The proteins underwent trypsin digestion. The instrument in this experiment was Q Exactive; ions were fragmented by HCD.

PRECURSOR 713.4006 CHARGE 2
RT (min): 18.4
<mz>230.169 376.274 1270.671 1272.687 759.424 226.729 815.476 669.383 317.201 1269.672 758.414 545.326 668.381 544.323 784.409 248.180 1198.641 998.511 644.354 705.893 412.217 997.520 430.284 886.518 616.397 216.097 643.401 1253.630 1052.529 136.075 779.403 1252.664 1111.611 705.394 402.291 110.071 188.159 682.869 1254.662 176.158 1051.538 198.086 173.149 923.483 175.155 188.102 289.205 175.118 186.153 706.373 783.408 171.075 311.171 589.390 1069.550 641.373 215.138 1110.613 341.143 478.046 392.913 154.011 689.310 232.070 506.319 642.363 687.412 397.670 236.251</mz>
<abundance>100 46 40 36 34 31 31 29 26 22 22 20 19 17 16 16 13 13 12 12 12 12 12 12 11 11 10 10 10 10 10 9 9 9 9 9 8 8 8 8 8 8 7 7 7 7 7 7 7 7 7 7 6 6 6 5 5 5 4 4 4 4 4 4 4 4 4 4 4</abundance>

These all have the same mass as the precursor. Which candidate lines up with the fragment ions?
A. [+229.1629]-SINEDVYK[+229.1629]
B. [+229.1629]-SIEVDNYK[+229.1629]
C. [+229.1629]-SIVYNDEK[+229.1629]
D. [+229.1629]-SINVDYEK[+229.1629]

D, that is, [+229.1629]-SINVDYEK[+229.1629]. Count of matched b and y ions: 4 for A, 3 for B, 3 for C and 8 for D.

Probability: 99%
Labelled peaks: y1 at 376.274, y3 at 668.381, y4 at 783.408, b1 at 317.201, b2 at 430.284, b3 at 544.323, b4 at 643.401, b5 at 758.414, a1 at 289.205, a2 at 402.291, imm Y at 136.075, tag ion at 230.169